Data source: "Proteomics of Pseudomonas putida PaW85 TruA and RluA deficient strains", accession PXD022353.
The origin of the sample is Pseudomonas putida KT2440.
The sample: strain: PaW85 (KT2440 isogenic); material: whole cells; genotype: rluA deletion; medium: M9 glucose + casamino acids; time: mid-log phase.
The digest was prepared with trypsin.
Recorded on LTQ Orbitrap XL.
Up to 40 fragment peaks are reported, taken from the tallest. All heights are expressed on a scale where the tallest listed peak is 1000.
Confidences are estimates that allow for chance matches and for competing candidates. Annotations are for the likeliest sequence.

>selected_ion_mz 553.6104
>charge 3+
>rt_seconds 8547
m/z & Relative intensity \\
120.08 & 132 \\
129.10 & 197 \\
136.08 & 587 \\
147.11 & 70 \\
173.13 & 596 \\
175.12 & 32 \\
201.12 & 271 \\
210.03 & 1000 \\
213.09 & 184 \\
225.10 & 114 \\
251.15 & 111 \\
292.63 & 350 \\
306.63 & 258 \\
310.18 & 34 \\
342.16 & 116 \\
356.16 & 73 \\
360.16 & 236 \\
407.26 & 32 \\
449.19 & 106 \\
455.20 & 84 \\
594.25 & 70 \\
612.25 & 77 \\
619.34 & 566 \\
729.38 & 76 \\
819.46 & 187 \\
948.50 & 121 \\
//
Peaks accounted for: {"imm F": 120.08, "y1-H2O+": 129.10, "imm Y": 136.08, "y1+": 147.11, "internal-SL-CO": 173.13, "internal-SL": 201.12, "internal-PD": 213.09, "b2+": 225.10, "b5++": 306.63, "y5++": 310.18, "b6++": 356.16, "internal-PDF": 360.16, "y3+": 407.26, "b4+": 449.19, "b8-H2O++": 455.20, "b5-H2O+": 594.25, "b5+": 612.25, "y5+": 619.34, "y7+": 819.46, "y8+": 948.50}
Best hit: HSHSYVESLPDFIK
Reliability: 99%
PTMs: none | Formula: C76H111N19O23 | Monoisotopic mass: 1657.8100 Da | Mass error: -0.4 ppm | Matched intensity: 70% | Organism: Pseudomonas putida | Measured neutral mass: 1657.809 Da | Order taken from the database: H1-S2, H3-S4, S8-L9, P10-D11, F12-I13